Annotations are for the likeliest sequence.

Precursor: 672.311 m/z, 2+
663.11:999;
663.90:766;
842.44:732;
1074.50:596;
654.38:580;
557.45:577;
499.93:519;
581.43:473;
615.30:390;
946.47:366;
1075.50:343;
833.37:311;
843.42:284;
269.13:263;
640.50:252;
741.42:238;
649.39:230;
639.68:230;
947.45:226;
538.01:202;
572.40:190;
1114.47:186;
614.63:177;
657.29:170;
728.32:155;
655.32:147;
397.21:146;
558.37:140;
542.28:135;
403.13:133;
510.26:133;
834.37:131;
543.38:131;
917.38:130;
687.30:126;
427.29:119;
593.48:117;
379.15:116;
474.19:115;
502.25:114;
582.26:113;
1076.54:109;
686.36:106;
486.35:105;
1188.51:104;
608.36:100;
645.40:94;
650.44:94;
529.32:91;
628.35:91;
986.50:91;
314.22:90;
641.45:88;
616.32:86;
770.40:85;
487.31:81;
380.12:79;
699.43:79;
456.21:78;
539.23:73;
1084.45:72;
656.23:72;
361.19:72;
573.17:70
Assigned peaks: 314.22 (y3 +TGH) | 427.29 (y4 +L) | 542.28 (y5 +D) | 741.42 (y7 +AK) | 842.44 (y8 +T) | 499.93 (y10²⁺ +GV) | 557.45 (y11²⁺ +D) | 403.13 (b4) | 502.25 (b5 +V) | 917.38 (b9) | 1188.51 (b12 +LTG) | 1114.47 (b11-NH3) | 474.19 (a5) | 663.11 (precursor-H2O²⁺) | 843.42 (y8 isotope)
Peptide candidates: {"DDDGVTAKDLTGH": "very strong, 99%"}
Elemental formula: C54H86N16O24
Explained intensity: 33%
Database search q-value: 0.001
Measured neutral mass: 1342.607 Da
Order not fixed by the main ion series: A7-K8, T11-G12

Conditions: Experimental condition: run type: standard; material: synthetic tryptic peptide pool. The instrument was Orbitrap Fusion ETD, and the fragmentation method was CID. Fragment masses are of low resolution, good to about 0.5 m/z. No biological sample was used; the peptides were synthesised.